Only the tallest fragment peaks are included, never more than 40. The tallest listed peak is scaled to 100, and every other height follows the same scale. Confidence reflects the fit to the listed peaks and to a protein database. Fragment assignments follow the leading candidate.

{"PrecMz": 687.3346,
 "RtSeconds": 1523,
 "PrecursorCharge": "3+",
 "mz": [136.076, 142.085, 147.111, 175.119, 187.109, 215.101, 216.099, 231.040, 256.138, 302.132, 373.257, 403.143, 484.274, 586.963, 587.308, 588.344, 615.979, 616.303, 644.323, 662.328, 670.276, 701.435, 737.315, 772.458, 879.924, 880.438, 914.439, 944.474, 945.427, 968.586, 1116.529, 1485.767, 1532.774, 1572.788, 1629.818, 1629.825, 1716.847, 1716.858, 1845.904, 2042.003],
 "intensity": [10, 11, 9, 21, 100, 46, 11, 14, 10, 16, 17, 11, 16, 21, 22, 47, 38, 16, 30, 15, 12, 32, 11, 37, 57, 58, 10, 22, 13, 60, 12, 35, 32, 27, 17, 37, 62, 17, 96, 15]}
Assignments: y1 175.119, a2 187.109, b2 215.101, int(SQ) 216.099, b3 302.132, y3 373.257, y5 588.344, y6 701.435, y7 772.458, y13++ 879.924, y14-H2O++ 914.439, y9 968.586, y11 1532.774, y14 1845.904
Best hit: DVSPEC(gsh)RPVALSQVVR - probable
Modifications: glutathionylation on C6
Chemical formula: C84H142N26O30S2
Intensity explained: 51%
Bonds covered: 9 of 15
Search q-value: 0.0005
Stretches of unproven order: D1-V2, P4-E5, C6-R7, P8-V9, S12-Q13

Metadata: The study asks how after-ripening, which reduces grain dormancy, changes phosphosignaling in barley embryos during water imbibition. Freshly harvested and after-ripened half-grains were imbibed for 0, 1, 3 and 10 h, and the phosphoproteomes of the dissected embryos were compared. The sample: organism: Hordeum vulgare; strain: Golden Promise; material: embryo; extract: phosphopeptide enrichment (HAMMOC, titania). The protease used was trypsin. The measurements were made on TripleTOF 5600.